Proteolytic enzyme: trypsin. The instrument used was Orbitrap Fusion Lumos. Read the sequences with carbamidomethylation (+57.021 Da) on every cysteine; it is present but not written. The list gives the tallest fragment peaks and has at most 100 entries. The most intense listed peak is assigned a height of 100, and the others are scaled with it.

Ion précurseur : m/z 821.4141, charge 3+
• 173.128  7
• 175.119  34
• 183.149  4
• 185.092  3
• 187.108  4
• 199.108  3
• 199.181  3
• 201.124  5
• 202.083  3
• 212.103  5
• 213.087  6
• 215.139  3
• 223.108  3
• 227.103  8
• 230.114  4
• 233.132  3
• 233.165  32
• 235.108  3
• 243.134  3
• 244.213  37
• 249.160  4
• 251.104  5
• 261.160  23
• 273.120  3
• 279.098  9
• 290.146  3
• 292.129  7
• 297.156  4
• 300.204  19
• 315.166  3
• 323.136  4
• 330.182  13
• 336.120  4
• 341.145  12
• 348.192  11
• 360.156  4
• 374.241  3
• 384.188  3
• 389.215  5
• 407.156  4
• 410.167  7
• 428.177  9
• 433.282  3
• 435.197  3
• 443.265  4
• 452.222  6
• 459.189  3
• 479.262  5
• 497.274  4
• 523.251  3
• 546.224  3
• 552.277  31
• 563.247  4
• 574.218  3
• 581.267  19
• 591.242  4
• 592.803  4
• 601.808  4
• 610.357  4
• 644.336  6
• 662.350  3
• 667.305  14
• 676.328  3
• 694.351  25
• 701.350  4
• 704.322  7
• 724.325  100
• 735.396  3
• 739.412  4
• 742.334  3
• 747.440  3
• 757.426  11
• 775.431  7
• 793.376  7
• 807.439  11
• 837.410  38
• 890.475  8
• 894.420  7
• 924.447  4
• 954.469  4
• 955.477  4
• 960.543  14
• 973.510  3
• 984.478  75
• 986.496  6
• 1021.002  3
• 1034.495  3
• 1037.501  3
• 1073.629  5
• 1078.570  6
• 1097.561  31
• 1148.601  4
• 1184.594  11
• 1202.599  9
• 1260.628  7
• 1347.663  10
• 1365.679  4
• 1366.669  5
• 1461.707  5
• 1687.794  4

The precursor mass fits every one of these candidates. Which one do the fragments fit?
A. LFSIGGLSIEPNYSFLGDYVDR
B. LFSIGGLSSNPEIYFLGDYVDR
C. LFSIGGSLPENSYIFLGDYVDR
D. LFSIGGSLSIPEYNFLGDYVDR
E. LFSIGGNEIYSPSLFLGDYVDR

The answer is C. Totals of matched b and y ions: 12 for A, 14 for B, 19 for C, 13 for D and 14 for E.

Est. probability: 0.99
Ions assigned:
mz,ion
175.119,y1
290.146,y2
389.215,y3
552.277,y4
667.305,y5
724.325,y6
837.410,y7
984.478,y8
1097.561,y9
1260.628,y10
1347.663,y11
1461.707,y12
1687.794,y14
261.160,b2
348.192,b3
662.350,b7
775.431,b8
1202.599,b12
1365.679,b13
273.120,y2-NH3
330.182,b3-H2O
443.265,b4-H2O
644.336,b7-H2O
757.426,b8-H2O
1184.594,b12-H2O
233.165,a2
747.440,a8
173.128,int. SI-CO
199.108,int. PE-CO
201.124,int. SI
202.083,int. NS
223.108,int. SY-CO
227.103,int. PE
235.108,int. FS
251.104,int. SY
279.098,int. DY
315.166,int. SIGG
323.136,int. PEN-H2O
336.120,int. GDY
341.145,int. PEN
374.241,int. IFL
428.177,int. PENS
591.242,int. PENSY
704.322,int. PENSYI